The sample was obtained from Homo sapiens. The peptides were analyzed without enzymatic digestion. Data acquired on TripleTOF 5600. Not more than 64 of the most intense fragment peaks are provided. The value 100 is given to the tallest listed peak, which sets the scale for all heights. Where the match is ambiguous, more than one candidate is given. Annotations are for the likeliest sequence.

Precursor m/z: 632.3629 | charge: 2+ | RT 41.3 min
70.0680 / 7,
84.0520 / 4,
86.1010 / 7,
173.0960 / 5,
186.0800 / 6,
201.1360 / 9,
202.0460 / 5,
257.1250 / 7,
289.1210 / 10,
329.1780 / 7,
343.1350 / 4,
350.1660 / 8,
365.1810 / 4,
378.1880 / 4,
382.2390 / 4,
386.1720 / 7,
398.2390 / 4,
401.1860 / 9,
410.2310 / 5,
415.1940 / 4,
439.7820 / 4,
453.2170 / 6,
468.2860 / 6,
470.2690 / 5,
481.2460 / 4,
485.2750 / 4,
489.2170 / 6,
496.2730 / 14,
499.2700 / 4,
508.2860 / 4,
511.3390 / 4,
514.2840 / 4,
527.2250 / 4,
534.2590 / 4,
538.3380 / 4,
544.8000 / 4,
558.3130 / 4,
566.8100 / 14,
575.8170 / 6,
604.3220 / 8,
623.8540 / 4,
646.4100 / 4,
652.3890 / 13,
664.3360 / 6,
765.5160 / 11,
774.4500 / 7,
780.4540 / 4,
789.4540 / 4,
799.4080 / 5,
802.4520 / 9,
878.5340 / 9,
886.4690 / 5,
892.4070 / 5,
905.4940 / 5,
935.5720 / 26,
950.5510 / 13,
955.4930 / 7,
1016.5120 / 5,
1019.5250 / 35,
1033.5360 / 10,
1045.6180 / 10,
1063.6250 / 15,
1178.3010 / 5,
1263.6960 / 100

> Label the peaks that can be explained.
382.24 → y3 +HLL
538.34 → y4 +R
652.39 → y5 +N
878.53 → y7 +LL
439.78 → y7²⁺
935.57 → y8 +G
468.29 → y8²⁺
1063.63 → y9 +Q
386.17 → b4
1019.53 → b9
566.81 → b10²⁺ +L
481.25 → b5-H2O
623.85 → parent-NH3²⁺
1263.70 → parent
398.24 → internal GLLN

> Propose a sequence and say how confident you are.
  AEQGLLNRHLL	confident

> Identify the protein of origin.
Zinc finger Y-chromosomal protein (ZFY, P08048), residues 525 to 535 (not unique: other genes encoding it, 2).

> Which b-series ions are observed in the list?
b4, b9 and b10.